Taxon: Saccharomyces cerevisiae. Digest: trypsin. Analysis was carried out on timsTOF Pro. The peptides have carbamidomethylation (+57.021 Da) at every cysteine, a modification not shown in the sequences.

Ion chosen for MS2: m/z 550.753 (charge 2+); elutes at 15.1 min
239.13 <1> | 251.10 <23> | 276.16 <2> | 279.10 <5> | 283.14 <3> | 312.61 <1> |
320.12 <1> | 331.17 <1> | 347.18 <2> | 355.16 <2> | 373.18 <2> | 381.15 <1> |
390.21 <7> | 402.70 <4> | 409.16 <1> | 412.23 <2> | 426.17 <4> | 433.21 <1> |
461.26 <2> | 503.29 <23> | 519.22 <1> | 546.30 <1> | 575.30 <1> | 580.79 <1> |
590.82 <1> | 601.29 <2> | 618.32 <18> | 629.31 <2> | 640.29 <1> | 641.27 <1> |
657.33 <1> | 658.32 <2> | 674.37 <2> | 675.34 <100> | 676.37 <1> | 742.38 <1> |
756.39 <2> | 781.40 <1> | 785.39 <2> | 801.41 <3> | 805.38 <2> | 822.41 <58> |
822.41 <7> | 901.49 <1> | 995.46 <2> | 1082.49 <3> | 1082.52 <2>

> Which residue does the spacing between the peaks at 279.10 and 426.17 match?
A residue mass of 147.07, that of phenylalanine (F), matches the observed gap of 147.07.

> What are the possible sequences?
DYFGDLNTR [very high, 99%]

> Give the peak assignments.
y6 = 675.34, y7 = 822.41, y4 = 503.29, a2 = 251.10, y5 = 618.32, y3 = 390.21, b2 = 279.10, y7-H2O²⁺ = 402.70, b3 = 426.17, y7-NH3 = 805.38, y2 = 276.16, y3-NH3 = 373.18, y6-NH3 = 658.32, y5-NH3 = 601.29, internal-FGD = 320.12, internal-FGDL = 433.21, y6-H2O = 657.33

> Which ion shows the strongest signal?
mz=675.34; ion=y6; description=the last 6 residues (GDLNTR), charge 1+

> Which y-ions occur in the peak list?
y2, y3, y4, y5, y6 and y7.

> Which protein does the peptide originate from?
Restriction of telomere capping protein 5 (RTC5, Q12108), residues 405 to 413.